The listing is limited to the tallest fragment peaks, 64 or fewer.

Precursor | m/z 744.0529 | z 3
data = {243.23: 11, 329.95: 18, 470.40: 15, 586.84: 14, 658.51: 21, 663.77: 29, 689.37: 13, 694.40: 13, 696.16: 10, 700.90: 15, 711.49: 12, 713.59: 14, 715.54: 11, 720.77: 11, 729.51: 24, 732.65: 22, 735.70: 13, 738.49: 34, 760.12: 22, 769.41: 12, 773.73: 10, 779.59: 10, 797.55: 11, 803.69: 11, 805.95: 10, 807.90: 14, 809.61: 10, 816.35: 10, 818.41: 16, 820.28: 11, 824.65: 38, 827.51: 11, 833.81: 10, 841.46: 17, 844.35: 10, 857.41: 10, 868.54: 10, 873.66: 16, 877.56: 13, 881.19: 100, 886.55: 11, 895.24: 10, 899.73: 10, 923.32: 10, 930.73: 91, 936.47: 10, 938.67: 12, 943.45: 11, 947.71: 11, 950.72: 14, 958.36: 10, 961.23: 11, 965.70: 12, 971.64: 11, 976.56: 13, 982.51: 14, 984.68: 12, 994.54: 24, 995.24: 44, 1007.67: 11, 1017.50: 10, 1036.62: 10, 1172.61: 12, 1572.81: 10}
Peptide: NQKVIEEAPSTFLDPETRR 99%
Chemical formula: C96H156N28O33; Error: -0.9 ppm; Bonds covered: 10 of 18; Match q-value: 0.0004; Precursor neutral mass: 2229.137 Da; Order taken from the database: N1-Q2, A8-F12, P15-T17
Identified fragments:
y15(2+) 881.19
y16(2+) 930.73
y14(2+) 824.65
prec-H2O(3+) 738.49
y17(3+) or b12-H2O(2+) 663.77
y17(2+) 994.54
b13(2+) 729.51
y13(2+) 760.12
y5 658.51
y5(2+) 329.95
b7 841.46
b4 470.40
b17(2+) 950.72
b6-H2O 694.40
y7 886.55
b2 243.23
y7-H2O 868.54
y6 773.73
b14 1572.81

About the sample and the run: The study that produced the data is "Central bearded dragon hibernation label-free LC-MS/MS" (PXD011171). In terms of species, the sample is from Pogona vitticeps. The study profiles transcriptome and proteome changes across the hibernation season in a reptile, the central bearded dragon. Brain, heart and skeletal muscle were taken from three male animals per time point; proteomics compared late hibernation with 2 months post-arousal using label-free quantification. The proteins had been digested by trypsin. Acquisition instrument: Orbitrap Fusion Lumos. Fragment m/z values are accurate only to about 0.5.